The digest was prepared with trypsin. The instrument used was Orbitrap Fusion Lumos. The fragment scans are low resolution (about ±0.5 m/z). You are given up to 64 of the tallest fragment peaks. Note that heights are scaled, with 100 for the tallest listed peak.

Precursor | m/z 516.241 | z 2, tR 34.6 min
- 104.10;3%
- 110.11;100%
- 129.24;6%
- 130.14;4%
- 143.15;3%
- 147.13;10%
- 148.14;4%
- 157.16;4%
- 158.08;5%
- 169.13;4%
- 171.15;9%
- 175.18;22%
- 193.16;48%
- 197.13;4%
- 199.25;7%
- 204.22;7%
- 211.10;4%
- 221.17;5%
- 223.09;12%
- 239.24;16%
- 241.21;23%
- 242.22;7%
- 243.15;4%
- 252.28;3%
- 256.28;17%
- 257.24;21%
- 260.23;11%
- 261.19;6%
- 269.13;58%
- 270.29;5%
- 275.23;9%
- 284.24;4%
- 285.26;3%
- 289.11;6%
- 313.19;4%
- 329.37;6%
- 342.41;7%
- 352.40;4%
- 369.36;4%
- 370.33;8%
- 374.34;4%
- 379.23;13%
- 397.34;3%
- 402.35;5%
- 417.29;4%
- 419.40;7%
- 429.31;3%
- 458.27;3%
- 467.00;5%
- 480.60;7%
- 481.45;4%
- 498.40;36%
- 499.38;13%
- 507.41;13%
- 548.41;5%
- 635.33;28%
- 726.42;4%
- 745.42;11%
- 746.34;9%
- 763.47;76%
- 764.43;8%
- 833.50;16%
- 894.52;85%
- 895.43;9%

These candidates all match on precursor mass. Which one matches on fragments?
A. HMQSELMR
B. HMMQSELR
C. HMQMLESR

Answer A: HMQSELMR.

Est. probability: 99%
Peaks accounted for: {"imm. M": 104.10, "y1-18": 157.16, "y1-17": 158.08, "y1": 175.18, "a2": 241.21, "b2": 269.13, "y2-17": 289.11, "a3": 369.36, "b3-18": 379.23, "b3": 397.34, "y3-17": 402.35, "y3": 419.40, "parent-18^2+": 507.41, "y4": 548.41, "y5": 635.33, "b6": 726.42, "y6-18": 745.42, "y6": 763.47, "y6 isotope": 764.43, "y7": 894.52, "y7 isotope": 895.43}